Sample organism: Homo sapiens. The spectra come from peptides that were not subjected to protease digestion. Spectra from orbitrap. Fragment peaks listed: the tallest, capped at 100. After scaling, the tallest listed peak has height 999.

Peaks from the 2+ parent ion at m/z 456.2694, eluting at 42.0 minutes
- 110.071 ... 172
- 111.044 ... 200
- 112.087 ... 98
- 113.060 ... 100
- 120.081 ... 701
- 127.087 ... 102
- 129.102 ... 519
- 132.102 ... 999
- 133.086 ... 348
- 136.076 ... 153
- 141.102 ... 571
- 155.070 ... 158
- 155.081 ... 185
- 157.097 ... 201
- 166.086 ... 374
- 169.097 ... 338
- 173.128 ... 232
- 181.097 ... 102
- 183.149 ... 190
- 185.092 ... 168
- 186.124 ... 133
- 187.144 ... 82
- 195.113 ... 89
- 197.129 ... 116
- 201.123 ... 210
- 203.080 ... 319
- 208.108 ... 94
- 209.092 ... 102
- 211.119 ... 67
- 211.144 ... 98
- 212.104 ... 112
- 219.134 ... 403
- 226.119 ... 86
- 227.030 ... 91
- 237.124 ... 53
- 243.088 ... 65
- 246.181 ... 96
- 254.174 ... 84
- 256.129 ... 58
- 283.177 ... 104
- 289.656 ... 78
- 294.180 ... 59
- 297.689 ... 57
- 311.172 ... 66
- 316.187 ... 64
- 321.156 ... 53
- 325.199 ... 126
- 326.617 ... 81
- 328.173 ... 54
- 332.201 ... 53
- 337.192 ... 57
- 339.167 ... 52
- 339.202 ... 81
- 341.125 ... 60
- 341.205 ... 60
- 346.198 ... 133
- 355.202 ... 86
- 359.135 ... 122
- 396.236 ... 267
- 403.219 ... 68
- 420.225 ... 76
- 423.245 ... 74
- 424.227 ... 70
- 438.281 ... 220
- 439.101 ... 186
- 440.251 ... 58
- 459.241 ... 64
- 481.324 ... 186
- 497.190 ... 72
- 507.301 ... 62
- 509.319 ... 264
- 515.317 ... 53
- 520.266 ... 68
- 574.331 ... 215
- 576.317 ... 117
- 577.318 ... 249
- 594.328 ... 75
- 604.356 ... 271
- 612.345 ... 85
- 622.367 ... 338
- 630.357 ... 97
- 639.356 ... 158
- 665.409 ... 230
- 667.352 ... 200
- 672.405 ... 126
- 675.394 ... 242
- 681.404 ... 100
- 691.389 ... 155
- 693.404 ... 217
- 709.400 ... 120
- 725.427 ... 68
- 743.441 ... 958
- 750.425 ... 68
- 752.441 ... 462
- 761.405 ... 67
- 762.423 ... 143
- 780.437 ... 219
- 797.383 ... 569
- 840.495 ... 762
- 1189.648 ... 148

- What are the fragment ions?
  132.102 y1 +L | 219.134 y2 +S | 403.219 y4 +PS | 672.405 y6 +RL | 743.441 y7 +A | 840.495 y8 +P | 169.097 b2 +AP | 396.236 b4 +AR | 509.319 b5 +L | 693.404 b7 +PS | 780.437 b8 +S | 201.123 y2-H2O | 725.427 y7-H2O | 675.394 b7-H2O | 762.423 b8-H2O | 141.102 a2 | 481.324 a5 | 665.409 a7 | 752.441 a8 | 325.199 int(PAR) | 438.281 int(PARL) | 622.367 int(PARLPS) | 112.087 Imm-R-NH3

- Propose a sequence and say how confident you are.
  APARLPSSL [0.99]

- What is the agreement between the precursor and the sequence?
  The theoretical value, m/z 456.2691, yields a relative error of +0.7 ppm.

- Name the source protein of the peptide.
  LEM domain-containing protein 2 (LEMD2, Q8NC56), residues 168 to 176.

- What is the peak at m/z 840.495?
  The ion y8 gives the peak at m/z 840.495; it corresponds to the last 8 residues (PARLPSSL), charge 1+.